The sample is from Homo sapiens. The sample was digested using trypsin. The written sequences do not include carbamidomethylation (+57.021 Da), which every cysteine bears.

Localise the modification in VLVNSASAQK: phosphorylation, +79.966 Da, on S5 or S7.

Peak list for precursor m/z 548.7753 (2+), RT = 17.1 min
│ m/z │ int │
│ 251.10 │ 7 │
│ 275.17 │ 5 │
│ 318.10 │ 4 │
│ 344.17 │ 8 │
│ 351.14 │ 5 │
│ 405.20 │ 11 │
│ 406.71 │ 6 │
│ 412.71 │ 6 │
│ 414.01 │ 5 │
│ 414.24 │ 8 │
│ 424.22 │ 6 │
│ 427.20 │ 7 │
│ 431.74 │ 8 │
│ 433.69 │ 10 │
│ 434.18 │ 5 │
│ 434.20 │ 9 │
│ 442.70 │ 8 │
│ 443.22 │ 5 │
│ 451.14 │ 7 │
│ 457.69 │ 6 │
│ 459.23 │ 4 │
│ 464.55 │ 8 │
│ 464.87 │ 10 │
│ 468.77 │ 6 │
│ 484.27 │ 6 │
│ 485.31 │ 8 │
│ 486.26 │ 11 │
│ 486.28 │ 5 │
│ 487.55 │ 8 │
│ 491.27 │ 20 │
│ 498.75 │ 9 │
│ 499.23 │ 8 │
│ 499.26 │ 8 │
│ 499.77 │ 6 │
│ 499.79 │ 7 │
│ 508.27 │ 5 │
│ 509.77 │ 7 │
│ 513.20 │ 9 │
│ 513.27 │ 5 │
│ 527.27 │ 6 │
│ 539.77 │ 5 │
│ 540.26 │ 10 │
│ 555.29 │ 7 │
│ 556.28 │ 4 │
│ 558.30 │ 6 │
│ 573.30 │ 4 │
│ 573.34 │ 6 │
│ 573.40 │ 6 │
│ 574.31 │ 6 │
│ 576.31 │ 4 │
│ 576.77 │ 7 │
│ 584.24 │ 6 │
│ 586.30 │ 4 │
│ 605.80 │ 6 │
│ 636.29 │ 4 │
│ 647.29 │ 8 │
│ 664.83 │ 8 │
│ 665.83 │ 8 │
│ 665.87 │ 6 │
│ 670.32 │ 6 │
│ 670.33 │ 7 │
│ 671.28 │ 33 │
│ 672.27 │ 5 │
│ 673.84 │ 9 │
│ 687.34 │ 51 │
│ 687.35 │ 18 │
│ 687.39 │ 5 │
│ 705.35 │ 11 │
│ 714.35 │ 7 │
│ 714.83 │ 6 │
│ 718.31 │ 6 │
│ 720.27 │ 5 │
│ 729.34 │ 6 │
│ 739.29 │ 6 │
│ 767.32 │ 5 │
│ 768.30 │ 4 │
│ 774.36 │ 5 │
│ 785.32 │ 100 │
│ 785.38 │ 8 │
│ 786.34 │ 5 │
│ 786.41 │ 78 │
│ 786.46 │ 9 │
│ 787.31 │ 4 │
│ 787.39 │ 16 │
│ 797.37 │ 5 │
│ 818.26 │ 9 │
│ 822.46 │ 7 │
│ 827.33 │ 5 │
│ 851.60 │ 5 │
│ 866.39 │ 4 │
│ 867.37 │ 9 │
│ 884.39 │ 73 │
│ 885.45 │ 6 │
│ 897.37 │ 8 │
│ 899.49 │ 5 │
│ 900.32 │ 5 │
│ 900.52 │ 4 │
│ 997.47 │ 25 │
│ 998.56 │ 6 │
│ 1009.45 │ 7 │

The modified site is S7, giving VLVNSAS[+79.9663]AQK. When tested against y4 at 513.20 and y5 at 584.24, the placement at S7 holds and the placement at S5 does not.

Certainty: 98%
Explained peaks:
- 275.17: y2
- 344.17: y7-H3PO4++
- 433.69: y8-H2O++
- 434.18: y8-NH3++
- 442.70: y8++
- 486.26: y5-H3PO4
- 499.23: y9++
- 499.79: p-H3PO4++
- 513.20: y4
- 539.77: p-H2O++
- 540.26: p-NH3++
- 573.30: y6-H3PO4
- 584.24: y5
- 671.28: y6
- 687.34: y7-H3PO4
- 767.32: y7-H2O
- 768.30: y7-NH3
- 785.32: y7
- 786.41: y8-H3PO4
- 867.37: y8-NH3
- 884.39: y8
- 899.49: y9-H3PO4
- 997.47: y9